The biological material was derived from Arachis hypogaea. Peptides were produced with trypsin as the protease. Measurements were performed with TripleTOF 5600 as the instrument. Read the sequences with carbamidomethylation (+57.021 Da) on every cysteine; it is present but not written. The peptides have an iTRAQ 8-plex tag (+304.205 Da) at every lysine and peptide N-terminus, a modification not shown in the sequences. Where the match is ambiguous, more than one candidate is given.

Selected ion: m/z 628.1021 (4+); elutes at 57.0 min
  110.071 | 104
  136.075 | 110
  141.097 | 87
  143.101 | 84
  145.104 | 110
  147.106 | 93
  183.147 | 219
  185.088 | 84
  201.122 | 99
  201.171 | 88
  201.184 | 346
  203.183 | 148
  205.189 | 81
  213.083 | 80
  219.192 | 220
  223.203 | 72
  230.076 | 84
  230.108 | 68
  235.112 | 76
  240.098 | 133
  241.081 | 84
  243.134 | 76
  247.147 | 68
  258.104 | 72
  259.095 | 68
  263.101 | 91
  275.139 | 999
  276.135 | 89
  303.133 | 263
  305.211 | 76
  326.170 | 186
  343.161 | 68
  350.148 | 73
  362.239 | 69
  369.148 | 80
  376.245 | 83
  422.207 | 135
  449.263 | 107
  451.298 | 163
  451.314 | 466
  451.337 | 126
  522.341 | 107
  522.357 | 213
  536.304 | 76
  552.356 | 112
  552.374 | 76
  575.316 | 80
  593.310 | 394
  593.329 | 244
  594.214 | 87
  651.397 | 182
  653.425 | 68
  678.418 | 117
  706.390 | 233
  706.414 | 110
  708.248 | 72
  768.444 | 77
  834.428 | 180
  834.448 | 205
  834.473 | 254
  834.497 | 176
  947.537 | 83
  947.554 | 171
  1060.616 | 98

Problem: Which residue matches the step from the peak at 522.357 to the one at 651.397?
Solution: The match is glutamate (E): gap 129.040, residue mass 129.043.

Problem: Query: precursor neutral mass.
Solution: M = (m/z − 1.00728) × 4 = 2508.379 Da.

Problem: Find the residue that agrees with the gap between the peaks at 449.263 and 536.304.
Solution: Peak-to-peak difference 87.041; matches serine (S), residue mass 87.032.

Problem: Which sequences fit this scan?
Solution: GSSGLQLLEQELADLEAK
Estimated confidence: 0.99

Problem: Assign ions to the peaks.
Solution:
* 362.239 = b1
* 449.263 = b2
* 451.314 = y1
* 522.357 = y2
* 536.304 = b3
* 575.316 = b4-H2O
* 593.329 = b4
* 651.397 = y3
* 678.418 = a5
* 706.414 = b5
* 834.473 = b6
* 947.554 = b7
* 1060.616 = b8

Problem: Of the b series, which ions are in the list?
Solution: b1, b2, b3, b4, b5, b6, b7 and b8.

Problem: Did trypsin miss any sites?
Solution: Missed cleavages: none.

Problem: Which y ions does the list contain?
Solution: y1, y2 and y3.

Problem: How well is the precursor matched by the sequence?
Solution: The calculated value is m/z 628.1047, and the resulting error is -4.1 ppm.